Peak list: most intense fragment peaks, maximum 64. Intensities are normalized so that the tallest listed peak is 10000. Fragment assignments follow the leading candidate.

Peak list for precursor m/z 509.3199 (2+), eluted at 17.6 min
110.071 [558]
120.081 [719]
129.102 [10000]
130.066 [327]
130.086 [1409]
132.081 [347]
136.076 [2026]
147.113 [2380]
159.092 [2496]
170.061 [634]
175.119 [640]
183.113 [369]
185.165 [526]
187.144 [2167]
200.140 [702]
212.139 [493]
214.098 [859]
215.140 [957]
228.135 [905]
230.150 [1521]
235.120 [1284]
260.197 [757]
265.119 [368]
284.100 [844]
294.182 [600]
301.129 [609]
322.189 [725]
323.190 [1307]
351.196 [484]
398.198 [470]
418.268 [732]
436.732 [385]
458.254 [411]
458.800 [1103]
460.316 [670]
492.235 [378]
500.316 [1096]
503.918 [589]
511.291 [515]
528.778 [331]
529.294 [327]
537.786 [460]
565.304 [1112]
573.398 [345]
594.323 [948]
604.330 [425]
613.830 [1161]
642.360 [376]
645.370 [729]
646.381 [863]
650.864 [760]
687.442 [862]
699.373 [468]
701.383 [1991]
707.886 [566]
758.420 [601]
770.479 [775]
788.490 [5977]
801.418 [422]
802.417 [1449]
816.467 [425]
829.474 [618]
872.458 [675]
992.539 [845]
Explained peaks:
ion	m/z
y1 +K	147.11
y2 +L	260.20
y4 +SL	460.32
y5 +I	573.40
y6 +N	687.44
y7 +T	788.49
y8++ +K	458.80
b2 +TK	230.15
b6	645.37
y1-H2O	129.10
y1-NH3	130.09
y7-H2O	770.48
b2-H2O	212.14
p-H2O++	500.32
Assignment: TKTNISLLK
Estimated confidence: very strong, 99%
Also possible: none found
Modified residues: none; Calculated mass: 1016.6230 Da; Precursor mass error: +2.2 ppm; Matched intensity: 42%; Cleavages seen: 8 of 8; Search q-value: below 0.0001; Taxon: Cellulophaga lytica; Order not fixed by the main ion series: none

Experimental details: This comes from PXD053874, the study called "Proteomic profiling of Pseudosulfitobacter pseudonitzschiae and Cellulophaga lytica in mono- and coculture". Organisms in this study: Cellulophaga lytica and Pseudosulfitobacter pseudonitzschiae. Sample conditions: material: cells from agar colonies; medium: RMAR agar (1.2% agar). Enzyme: trypsin. Spectra were acquired by HCD fragmentation; the instrument was Orbitrap Exploris 480.